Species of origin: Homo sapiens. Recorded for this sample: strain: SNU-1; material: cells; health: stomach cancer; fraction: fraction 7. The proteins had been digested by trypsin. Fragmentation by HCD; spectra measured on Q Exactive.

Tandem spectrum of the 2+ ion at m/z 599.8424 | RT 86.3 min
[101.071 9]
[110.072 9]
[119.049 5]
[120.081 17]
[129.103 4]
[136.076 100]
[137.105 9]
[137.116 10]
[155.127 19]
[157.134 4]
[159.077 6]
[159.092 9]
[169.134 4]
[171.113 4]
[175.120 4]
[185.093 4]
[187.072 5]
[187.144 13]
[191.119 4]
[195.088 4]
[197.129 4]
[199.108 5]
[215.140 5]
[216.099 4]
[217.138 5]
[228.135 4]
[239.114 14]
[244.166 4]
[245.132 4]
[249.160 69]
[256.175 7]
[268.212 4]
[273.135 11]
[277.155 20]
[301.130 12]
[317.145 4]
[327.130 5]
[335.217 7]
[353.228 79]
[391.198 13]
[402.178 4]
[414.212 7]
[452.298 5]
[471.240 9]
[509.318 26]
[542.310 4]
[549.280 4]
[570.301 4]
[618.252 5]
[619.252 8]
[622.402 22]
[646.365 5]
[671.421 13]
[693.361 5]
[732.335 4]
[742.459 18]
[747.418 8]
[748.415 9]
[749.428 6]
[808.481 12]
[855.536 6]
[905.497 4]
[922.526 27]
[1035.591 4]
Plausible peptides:
- YLNWIGVPTK[+8.0142] [99%]
Neutral mass: 1197.670 Da | Residues the ladder does not order: Y1-L2
Annotated peaks:
136.076 → imm. Y
353.228 → y3
249.160 → a2
922.526 → y8
509.318 → y5
622.402 → y6
277.155 → b2
155.127 → y1
391.198 → b3
808.481 → y7
301.130 → internal NW
273.135 → internal NW-CO
137.116 → y1-H2O
471.240 → internal NWIG
159.092 → imm. W
256.175 → y2
414.212 → internal LNW
335.217 → y3-H2O
199.108 → internal PT
452.298 → y4
169.134 → internal VP-CO
171.113 → internal IG
228.135 → internal LN
905.497 → y8-NH3
197.129 → internal VP